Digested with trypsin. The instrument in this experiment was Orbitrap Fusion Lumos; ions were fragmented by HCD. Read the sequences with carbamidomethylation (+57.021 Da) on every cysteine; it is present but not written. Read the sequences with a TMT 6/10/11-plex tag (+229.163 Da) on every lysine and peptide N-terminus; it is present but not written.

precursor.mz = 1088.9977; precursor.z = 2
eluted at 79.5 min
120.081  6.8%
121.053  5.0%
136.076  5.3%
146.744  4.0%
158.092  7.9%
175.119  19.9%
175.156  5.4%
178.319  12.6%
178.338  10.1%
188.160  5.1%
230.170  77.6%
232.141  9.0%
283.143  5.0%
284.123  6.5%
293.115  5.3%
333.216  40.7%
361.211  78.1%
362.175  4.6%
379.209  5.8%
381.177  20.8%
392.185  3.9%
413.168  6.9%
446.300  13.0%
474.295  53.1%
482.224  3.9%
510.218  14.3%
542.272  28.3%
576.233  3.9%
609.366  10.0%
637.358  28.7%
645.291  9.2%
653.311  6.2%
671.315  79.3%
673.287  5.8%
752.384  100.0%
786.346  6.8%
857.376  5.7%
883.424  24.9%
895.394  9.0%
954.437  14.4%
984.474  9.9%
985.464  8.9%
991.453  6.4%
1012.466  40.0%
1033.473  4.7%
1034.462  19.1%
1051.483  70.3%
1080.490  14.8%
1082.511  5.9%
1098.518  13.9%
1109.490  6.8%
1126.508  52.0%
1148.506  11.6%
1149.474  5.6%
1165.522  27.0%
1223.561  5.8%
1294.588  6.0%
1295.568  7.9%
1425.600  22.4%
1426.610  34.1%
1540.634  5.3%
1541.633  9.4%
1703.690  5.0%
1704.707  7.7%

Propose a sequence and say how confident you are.
MLYDMENPPADEYFGR (prob. 0.99)

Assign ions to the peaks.
y1 175.12; y2 232.14; y3 379.21; y4 542.27; y5 671.32; y6 786.35; y7 857.38; y8 954.44; y9 1051.48; y10 1165.52; y12 1425.60; y13 1540.63; y14 1703.69; b1 361.21; b2 474.30; b3 637.36; b4 752.38; b5 883.42; b6 1012.47; b7 1126.51; b8 1223.56; y1-NH3 158.09; y5-H2O 653.31; y9-H2O 1033.47; y9-NH3 1034.46; y10-NH3 1148.51; b7-NH3 1109.49; a1 333.22; a2 446.30; a3 609.37; a6 984.47; a7 1098.52; precursor-NH3++ 1080.49; internal PAD 284.12; internal EY 293.12; internal PPAD 381.18; internal PADE 413.17; internal PPADE 510.22; internal PADEY 576.23; internal PPADEY 673.29; Imm-F 120.08; Imm-Y 136.08; whole tag 230.17; y12 isotope 1426.61; y13 isotope 1541.63; y14 isotope 1704.71

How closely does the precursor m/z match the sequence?
The theoretical value, m/z 1088.9977, yields a relative error of 0.0 ppm.

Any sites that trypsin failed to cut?
Missed sites: 0.

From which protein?
Lipoma-preferred partner (LPP, Q93052), residues 400 to 415.

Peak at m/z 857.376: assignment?
The ion at m/z 857.376 is y7, corresponding to the last 7 residues (ADEYFGR), charge 1+.